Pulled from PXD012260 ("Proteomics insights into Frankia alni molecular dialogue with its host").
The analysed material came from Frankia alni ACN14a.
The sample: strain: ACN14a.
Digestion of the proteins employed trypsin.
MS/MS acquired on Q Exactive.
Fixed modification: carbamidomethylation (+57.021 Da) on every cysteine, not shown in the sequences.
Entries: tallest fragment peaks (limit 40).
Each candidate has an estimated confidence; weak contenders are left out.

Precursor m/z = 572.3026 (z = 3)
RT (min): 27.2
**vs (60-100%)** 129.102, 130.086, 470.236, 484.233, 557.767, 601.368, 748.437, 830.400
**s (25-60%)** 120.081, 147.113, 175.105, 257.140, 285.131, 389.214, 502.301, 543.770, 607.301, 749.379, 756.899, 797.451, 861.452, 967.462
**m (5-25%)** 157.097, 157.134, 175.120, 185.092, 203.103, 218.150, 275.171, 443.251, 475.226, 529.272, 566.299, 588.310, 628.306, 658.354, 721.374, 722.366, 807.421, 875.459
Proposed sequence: TTAIRDGDHFVLNGAK
Reliability: 99%
Mods: none
Formula: C74H119N23O24
Intensity explained: 76%
Protein: Acyl-CoA dehydrogenase, long-chain specific (LCAD) (FRAAL2362, Q0RN78)
Location: 140-155
Order not shown by the fragments: A3-D6, G7-D8
Fragment matches: 147.113 -> y1, 218.150 -> y2, 275.171 -> y3, 389.214 -> y4, 502.301 -> y5, 601.368 -> y6, 748.437 -> y7, 443.251 -> y8^2, 529.272 -> y10^2, 756.899 -> y14^2, 807.421 -> y15^2, 203.103 -> b2, 658.354 -> b6, 830.400 -> b8, 967.462 -> b9, 484.233 -> b9^2, 557.767 -> b10^2, 607.301 -> b11^2, 749.379 -> b14^2, 129.102 -> y1-H2O, 130.086 -> y1-NH3, 185.092 -> b2-H2O, 475.226 -> b9-H2O^2, 175.105 -> a2, 566.299 -> p-H2O^3, 120.081 -> imm F